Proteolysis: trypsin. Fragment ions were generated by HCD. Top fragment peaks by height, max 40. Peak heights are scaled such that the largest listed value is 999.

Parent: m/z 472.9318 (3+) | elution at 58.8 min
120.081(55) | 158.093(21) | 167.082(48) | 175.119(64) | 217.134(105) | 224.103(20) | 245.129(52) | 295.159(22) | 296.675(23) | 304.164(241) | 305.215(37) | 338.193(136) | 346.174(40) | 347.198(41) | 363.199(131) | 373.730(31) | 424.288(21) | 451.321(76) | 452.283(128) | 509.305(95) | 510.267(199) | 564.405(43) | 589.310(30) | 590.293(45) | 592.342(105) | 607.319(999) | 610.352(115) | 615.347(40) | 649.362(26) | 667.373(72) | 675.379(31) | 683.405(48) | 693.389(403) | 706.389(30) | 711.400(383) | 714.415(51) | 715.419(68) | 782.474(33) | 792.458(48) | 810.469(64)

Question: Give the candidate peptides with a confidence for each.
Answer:
* (+304.21)-FGTTVPFTSR	secure

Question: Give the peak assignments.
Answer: y5 = 607.319 | b4-18 = 693.389 | b4 = 711.400 | y5^2+ = 304.164 | y4 = 510.267 | y3 = 363.199 | b1 = 452.283 | b3 = 610.352 | b3-18 = 592.342 | PF-28 internal = 217.134 | b2 = 509.305 | b5 = 810.469 | y1 = 175.119 | immonium F = 120.081 | PF internal = 245.129 | b5-18 = 792.458 | a4 = 683.405 | y5-17 = 590.293 | y3-17 = 346.174 | whole tag = 305.215 | a5 = 782.474 | y6 = 706.389 | y5-18 = 589.310 | y5-18^2+ = 295.159 | a1 = 424.288 | y1-17 = 158.093

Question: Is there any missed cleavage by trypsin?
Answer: Zero.

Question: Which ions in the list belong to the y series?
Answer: y1, y3, y4, y5 and y6.

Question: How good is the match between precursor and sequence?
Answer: The deviation from the calculated m/z of 472.9317 is +0.2 ppm.